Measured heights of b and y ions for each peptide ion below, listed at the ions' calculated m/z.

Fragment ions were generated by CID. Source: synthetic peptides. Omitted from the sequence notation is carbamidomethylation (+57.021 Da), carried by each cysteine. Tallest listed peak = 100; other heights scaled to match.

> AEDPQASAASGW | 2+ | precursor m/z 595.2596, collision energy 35
```
201.087|2 "b2"
205.097|64 "y1"
262.119|6 "y2"
316.114|4 "b3"
349.151|11 "y3"
413.167|4 "b4"
420.188|17 "y4"
491.225|56 "y5"
541.225|14 "b5"
578.257|100 "y6"
612.262|50 "b6"
649.294|15 "y7"
699.294|62 "b7"
770.332|17 "b8"
777.353|1 "y8"
841.369|16 "b9"
874.405|6 "y9"
928.401|6 "b10"
985.422|10 "b11"
989.432|1 "y10"
```

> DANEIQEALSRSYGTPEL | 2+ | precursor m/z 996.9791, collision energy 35
```
301.114|1 "b3"
358.197|60 "y3"
430.157|4 "b4"
459.245|7 "y4"
505.251|2 "y9^2"
516.266|14 "y5"
543.241|11 "b5"
597.312|3 "y11^2"
614.302|3 "b11^2"
671.299|6 "b6"
679.330|15 "y6"
766.362|30 "y7"
782.404|9 "y14^2"
800.342|11 "b7"
818.384|13 "b15^2"
871.379|13 "b8"
922.463|54 "y8"
931.432|53 "b17^2"
939.466|38 "y17^2"
984.463|26 "b9"
1009.495|22 "y9"
1071.495|9 "b10"
1122.579|11 "y10"
1193.616|11 "y11"
1227.596|33 "b11"
1314.628|13 "b12"
1322.659|9 "y12"
1450.717|5 "y13"
1477.692|50 "b13"
1534.713|12 "b14"
1563.801|1 "y14"
1635.761|100 "b15"
1692.844|1 "y15"
1732.814|1 "b16"
```

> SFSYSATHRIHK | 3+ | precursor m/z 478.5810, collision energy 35
```
142.589|1 "y2^2"
147.113|1 "y1"
199.132|1 "y3^2"
235.108|22 "b2"
277.182|1 "y4^2"
284.172|1 "y2"
322.140|3 "b3"
345.712|1 "y5^2"
396.235|1 "y6^2"
397.256|1 "y3"
431.754|1 "y7^2"
441.193|1 "b8^2"
475.270|1 "y8^2"
485.203|1 "b4"
519.244|1 "b9^2"
553.357|1 "y4"
556.802|18 "y9^2"
572.235|1 "b5"
575.786|1 "b10^2"
600.318|100 "y10^2"
643.272|1 "b6"
644.315|7 "b11^2"
673.852|3 "y11^2"
690.416|1 "y5"
744.320|1 "b7"
791.464|1 "y6"
949.533|1 "y8"
1150.564|1 "b10"
```

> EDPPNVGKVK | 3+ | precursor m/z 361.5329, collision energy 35
```
123.594|1 "y2^2"
147.113|1 "y1"
187.642|1 "y3^2"
245.077|1 "b2"
246.181|1 "y2"
322.708|10 "y6^2"
342.130|1 "b3"
371.235|60 "y7^2"
374.276|1 "y3"
419.209|2 "b8^2"
419.761|100 "y8^2"
431.298|3 "y4"
439.182|1 "b4"
468.743|1 "b9^2"
477.274|1 "y9^2"
530.366|1 "y5"
553.225|1 "b5"
644.409|1 "y6"
652.294|1 "b6"
709.315|1 "b7"
741.462|1 "y7"
837.410|1 "b8"
838.515|1 "y8"
```

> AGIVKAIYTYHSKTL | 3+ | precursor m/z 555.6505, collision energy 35
```
181.126|1 "y3^2"
233.150|8 "y2"
235.160|1 "b5^2"
242.150|15 "b3"
270.679|2 "b6^2"
293.171|16 "y5^2"
327.221|1 "b7^2"
341.218|11 "b4"
361.245|3 "y3"
374.703|9 "y6^2"
425.227|10 "y7^2"
448.277|19 "y4"
459.276|5 "b9^2"
469.313|9 "b5"
506.759|24 "y8^2"
540.350|18 "b6"
540.808|18 "b10^2"
563.301|2 "y9^2"
585.336|35 "y5"
598.819|14 "y10^2"
609.338|19 "b11^2"
652.854|10 "b12^2"
653.434|37 "b7"
662.867|53 "y11^2"
712.401|46 "y12^2"
716.901|100 "b13^2"
748.399|14 "y6"
767.425|40 "b14^2"
768.943|20 "y13^2"
797.454|8 "y14^2"
816.498|13 "b8"
849.446|10 "y7"
917.545|13 "b9"
1012.510|6 "y8"
1080.609|11 "b10"
1125.594|2 "y9"
1196.631|2 "y10"
1217.668|1 "b11"
1304.700|1 "b12"
1324.726|1 "y11"
```

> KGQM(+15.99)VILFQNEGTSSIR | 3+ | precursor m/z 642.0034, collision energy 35
```
188.121|1 "y3^2"
231.112|1 "b4^2"
282.161|1 "y5^2"
288.203|8 "y2"
314.182|1 "b3"
337.189|4 "b6^2"
375.193|15 "y7^2"
375.235|15 "y3"
393.731|10 "b7^2"
432.215|9 "y8^2"
461.218|3 "b4"
462.267|24 "y4"
467.265|23 "b8^2"
496.244|15 "y9^2"
531.294|19 "b9^2"
560.286|14 "b5"
563.315|15 "y5"
569.778|19 "y10^2"
588.316|39 "b10^2"
620.336|100 "y6"
626.320|16 "y11^2"
652.837|62 "b11^2"
673.370|33 "b6"
681.348|13 "b12^2"
682.862|5 "y12^2"
731.872|28 "b13^2"
749.379|22 "y7"
775.388|15 "b14^2"
786.454|42 "b7"
818.904|10 "b15^2"
863.422|30 "y8"
875.446|12 "b16^2"
898.454|2 "y16^2"
933.523|23 "b8"
991.480|12 "y9"
1061.581|12 "b9"
1138.549|3 "y10"
1175.624|1 "b10"
1251.633|1 "y11"
1304.667|1 "b11"
```

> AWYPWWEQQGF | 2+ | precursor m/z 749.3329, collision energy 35
```
223.108|4 "y2"
258.124|16 "b2"
351.166|14 "y3"
421.187|29 "b3"
479.225|25 "y4"
518.240|9 "b4"
608.267|74 "y5"
704.319|53 "b5"
794.347|26 "y6"
890.398|100 "b6"
980.426|12 "y7"
1019.441|22 "b7"
1077.479|80 "y8"
1147.500|8 "b8"
1275.558|8 "b9"
1332.580|7 "b10"
```

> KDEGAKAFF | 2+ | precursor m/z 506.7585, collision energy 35
```
166.086|16 "y1"
244.129|13 "b2"
251.119|1 "b5^2"
292.166|1 "y5^2"
313.155|35 "y2"
315.166|3 "b6^2"
350.685|4 "b7^2"
373.172|15 "b3"
384.192|8 "y3"
385.198|2 "y7^2"
424.219|85 "b8^2"
430.193|1 "b4"
442.711|2 "y8^2"
501.230|13 "b5"
512.287|4 "y4"
583.324|4 "y5"
629.325|43 "b6"
640.345|25 "y6"
700.362|30 "b7"
769.388|47 "y7"
847.431|26 "b8"
884.415|100 "y8"
```

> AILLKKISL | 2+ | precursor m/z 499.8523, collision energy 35
```
185.128|18 "b2"
219.134|10 "y2"
230.660|1 "y4^2"
270.199|1 "b5^2"
294.708|1 "y5^2"
298.213|19 "b3"
332.218|1 "y3"
334.247|1 "b6^2"
351.250|7 "y6^2"
390.789|2 "b7^2"
407.792|100 "y7^2"
411.297|5 "b4"
434.305|9 "b8^2"
460.313|11 "y4"
464.334|13 "y8^2"
539.392|1 "b5"
588.408|30 "y5"
667.487|5 "b6"
701.492|32 "y6"
780.571|15 "b7"
814.576|34 "y7"
867.603|2 "b8"
927.660|1 "y8"
```

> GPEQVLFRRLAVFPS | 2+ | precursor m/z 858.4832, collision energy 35
```
284.124|5 "b3"
350.171|13 "y3"
395.235|1 "y7^2"
412.183|7 "b4"
449.239|1 "y4"
464.256|1 "b8^2"
473.285|1 "y8^2"
511.251|6 "b5"
520.277|2 "y5"
542.307|24 "b9^2"
546.819|4 "y9^2"
598.849|11 "b10^2"
603.361|10 "y10^2"
624.335|4 "b6"
633.361|3 "y6"
634.367|30 "b11^2"
652.896|6 "y11^2"
683.901|35 "b12^2"
716.925|100 "y12^2"
757.436|89 "b13^2"
771.404|7 "b7"
781.446|18 "y13^2"
789.462|26 "y7"
805.962|34 "b14^2"
829.972|33 "y14^2"
927.505|16 "b8"
945.563|8 "y8"
1083.606|8 "b9"
1092.631|5 "y9"
1196.690|2 "b10"
1205.715|4 "y10"
1267.727|2 "b11"
1304.784|2 "y11"
1366.795|1 "b12"
1432.842|1 "y12"
1513.864|1 "b13"
1561.885|1 "y13"
```

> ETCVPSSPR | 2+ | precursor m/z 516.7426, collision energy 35
```
175.119|1 "y1"
231.098|1 "b2"
272.148|3 "y5^2"
272.172|3 "y2"
359.204|2 "y3"
391.128|2 "b3"
401.697|2 "y7^2"
446.236|2 "y4"
452.221|1 "y8^2"
490.197|12 "b4"
543.289|100 "y5"
587.249|1 "b5"
642.357|3 "y6"
674.281|1 "b6"
761.313|1 "b7"
802.388|3 "y7"
858.366|1 "b8"
903.435|1 "y8"
```

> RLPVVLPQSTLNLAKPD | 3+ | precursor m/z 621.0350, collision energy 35
```
180.100|1 "y3^2"
231.098|13 "y2"
270.192|1 "b2"
272.160|1 "y5^2"
283.195|1 "b5^2"
329.182|1 "y6^2"
339.737|1 "b6^2"
359.193|12 "y3"
367.245|1 "b3"
385.724|1 "y7^2"
388.263|1 "b7^2"
430.230|2 "y4"
436.248|1 "y8^2"
452.292|1 "b8^2"
466.314|1 "b4"
479.764|1 "y9^2"
495.808|1 "b9^2"
543.314|1 "y5"
546.332|1 "b10^2"
565.382|1 "b5"
592.320|6 "y11^2"
602.874|2 "b11^2"
648.862|1 "y12^2"
657.357|2 "y6"
659.896|1 "b12^2"
678.466|4 "b6"
698.396|1 "y13^2"
716.438|4 "b13^2"
747.930|1 "y14^2"
751.956|54 "b14^2"
770.441|1 "y7"
775.519|7 "b7"
796.456|1 "y15^2"
816.004|100 "b15^2"
852.998|1 "y16^2"
864.530|1 "b16^2"
871.488|1 "y8"
903.577|1 "b8"
958.520|1 "y9"
990.609|1 "b9"
1086.579|1 "y10"
1091.657|1 "b10"
1183.632|1 "y11"
1204.741|1 "b11"
1296.716|1 "y12"
1318.784|1 "b12"
1431.868|1 "b13"
1502.905|1 "b14"
```